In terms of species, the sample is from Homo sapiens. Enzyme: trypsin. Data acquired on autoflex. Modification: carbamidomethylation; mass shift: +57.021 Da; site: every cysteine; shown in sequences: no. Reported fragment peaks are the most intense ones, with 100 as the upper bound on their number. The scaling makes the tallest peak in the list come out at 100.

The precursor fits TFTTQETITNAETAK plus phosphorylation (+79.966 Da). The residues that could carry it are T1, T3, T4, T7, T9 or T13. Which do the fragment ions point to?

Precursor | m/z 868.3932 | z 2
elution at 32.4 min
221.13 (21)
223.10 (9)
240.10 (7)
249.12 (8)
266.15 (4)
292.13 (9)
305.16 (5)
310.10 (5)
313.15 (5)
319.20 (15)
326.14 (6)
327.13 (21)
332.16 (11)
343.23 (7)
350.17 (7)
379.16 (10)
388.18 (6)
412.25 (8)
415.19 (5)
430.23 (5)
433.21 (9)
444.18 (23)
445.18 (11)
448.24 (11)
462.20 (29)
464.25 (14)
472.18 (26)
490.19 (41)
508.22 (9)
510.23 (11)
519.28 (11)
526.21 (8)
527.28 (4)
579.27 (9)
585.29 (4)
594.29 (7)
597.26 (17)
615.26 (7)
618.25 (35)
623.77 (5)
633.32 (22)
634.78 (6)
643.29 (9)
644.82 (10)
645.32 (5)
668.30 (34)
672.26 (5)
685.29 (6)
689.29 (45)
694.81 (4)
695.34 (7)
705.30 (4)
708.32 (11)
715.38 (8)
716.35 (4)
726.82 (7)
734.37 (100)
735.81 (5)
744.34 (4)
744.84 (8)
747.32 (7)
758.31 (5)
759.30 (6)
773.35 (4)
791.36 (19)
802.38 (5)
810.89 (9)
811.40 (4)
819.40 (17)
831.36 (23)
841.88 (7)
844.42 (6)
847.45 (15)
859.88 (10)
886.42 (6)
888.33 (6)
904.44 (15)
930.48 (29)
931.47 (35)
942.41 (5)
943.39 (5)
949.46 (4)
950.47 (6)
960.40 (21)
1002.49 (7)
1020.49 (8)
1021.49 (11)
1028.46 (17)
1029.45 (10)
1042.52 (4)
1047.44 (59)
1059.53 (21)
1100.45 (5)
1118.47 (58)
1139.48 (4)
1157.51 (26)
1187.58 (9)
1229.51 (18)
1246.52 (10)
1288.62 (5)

T7 bears the modification, and the peptide is TFTTQET(+79.97)ITNAETAK. It is T7, and not T9, that fits y7 at 734.37 and y8 at 847.45. On the basis of b6 at 708.32, y9 at 1028.46 and y10 at 1157.51, the site that fits is T7, not T4. The assignment to T7 agrees with b6 at 708.32, y9 at 1028.46 and y10 at 1157.51, while the assignment to T3 does not.

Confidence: almost certain
Peak assignments:
319.20,y3
448.24,y4
519.28,y5
633.32,y6
734.37,y7
847.45,y8
1028.46,y9
1157.51,y10
643.29,y11^2
744.34,y13^2
249.12,b2
350.17,b3
579.27,b5
708.32,b6
430.23,y4-H2O
716.35,y7-H2O
930.48,y9-H3PO4
1059.53,y10-H3PO4
1139.48,y10-H2O
1187.58,y11-H3PO4
594.29,y11-H3PO4^2
634.78,y11-NH3^2
1288.62,y12-H3PO4
644.82,y12-H3PO4^2
685.29,y12-NH3^2
695.34,y13-H3PO4^2
735.81,y13-NH3^2
332.16,b3-H2O
433.21,b4-H2O
791.36,b7-H3PO4
904.44,b8-H3PO4
221.13,a2
819.40,precursor-H3PO4^2
859.88,precursor-NH3^2